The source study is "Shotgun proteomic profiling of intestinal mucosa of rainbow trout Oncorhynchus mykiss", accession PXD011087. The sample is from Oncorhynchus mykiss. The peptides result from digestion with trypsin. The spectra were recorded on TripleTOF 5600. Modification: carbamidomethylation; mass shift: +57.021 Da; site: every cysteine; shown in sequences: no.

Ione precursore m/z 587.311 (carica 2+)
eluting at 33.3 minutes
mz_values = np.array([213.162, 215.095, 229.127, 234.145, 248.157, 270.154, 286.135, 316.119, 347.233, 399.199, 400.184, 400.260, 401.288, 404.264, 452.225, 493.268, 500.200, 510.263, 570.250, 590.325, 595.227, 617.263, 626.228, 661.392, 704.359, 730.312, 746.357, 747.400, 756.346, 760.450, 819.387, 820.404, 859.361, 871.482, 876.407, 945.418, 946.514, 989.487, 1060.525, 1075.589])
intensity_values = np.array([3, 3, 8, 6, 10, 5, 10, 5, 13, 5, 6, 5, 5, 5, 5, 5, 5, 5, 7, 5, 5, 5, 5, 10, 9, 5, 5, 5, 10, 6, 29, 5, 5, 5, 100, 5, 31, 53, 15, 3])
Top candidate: LALGDNNEVTK
Confidence: 99%
Elemental formula: C49H84N14O19; Share of listed intensity explained: 55%; Taxon: Oncorhynchus mykiss; Measured neutral mass: 1172.607 Da
Matched peaks:
y2 248.157
y3 347.233
y5 590.325
y6 704.359
y7 819.387
y8 876.407
y9 989.487
y10 1060.525
LGDN internal 400.184